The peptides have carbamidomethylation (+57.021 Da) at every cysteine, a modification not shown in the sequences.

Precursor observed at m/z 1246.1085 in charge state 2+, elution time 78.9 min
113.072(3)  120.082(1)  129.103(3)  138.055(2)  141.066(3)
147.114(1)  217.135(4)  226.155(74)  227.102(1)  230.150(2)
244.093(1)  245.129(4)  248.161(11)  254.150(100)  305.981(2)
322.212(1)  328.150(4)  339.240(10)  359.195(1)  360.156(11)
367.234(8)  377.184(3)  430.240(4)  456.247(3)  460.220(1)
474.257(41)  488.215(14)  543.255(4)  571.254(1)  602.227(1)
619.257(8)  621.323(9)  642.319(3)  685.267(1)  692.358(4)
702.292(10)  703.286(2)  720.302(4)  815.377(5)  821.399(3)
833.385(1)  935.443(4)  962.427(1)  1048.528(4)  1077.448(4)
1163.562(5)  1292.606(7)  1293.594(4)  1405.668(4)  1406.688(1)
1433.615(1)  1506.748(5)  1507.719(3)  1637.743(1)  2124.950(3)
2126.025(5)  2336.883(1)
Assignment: [Delta:H(2)C(2)]-NLIPFDQMTIEDLNEAFPETK (probable, 85%)
PTMs: an acetaldehyde adduct on the N-terminus
Matched intensity: 85%
Source protein: ATP synthase peripheral stalk subunit d, mitochondrial (ATP5PD, O75947)
Position in protein: 124-144
Protein's organism: Homo sapiens
Identified fragments:
113.072(3)(a1)  120.082(1)(imm F)  129.103(3)(y1-H2O)  138.055(2)(none)  141.066(3)(b1)
147.114(1)(y1)  217.135(4)(int(PF-CO))  226.155(74)(a2)  227.102(1)(int(PE))  230.150(2)(y2-H2O)
244.093(1)(int(DQ))  245.129(4)(int(PF))  248.161(11)(y2)  254.150(100)(b2)  305.981(2)(none)
322.212(1)(none)  328.150(4)(int(PET))  339.240(10)(a3)  359.195(1)(y3-H2O)  360.156(11)(int(PFD))
367.234(8)(b3)  377.184(3)(none)  430.240(4)(none)  456.247(3)(y4-H2O)  460.220(1)(none)
474.257(41)(y4)  488.215(14)(int(PFDQ))  543.255(4)(none)  571.254(1)(none)  602.227(1)(none)
619.257(8)(int(PFDQM))  621.323(9)(y5)  642.319(3)(none)  685.267(1)(none)  692.358(4)(y6)
702.292(10)(none)  703.286(2)(none)  720.302(4)(int(PFDQMT))  815.377(5)(none)  821.399(3)(y7)
833.385(1)(none)  935.443(4)(y8)  962.427(1)(none)  1048.528(4)(y9)  1077.448(4)(none)
1163.562(5)(y10)  1292.606(7)(y11)  1293.594(4)(none)  1405.668(4)(y12)  1406.688(1)(none)
1433.615(1)(none)  1506.748(5)(y13)  1507.719(3)(none)  1637.743(1)(y14)  2124.950(3)(y18)
2126.025(5)(none)  2336.883(1)(none)

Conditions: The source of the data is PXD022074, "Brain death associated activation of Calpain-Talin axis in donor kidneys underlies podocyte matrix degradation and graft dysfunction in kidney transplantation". Organism of origin: Homo sapiens. Proteolysis was carried out with trypsin. For these measurements the instrument was Q Exactive HF.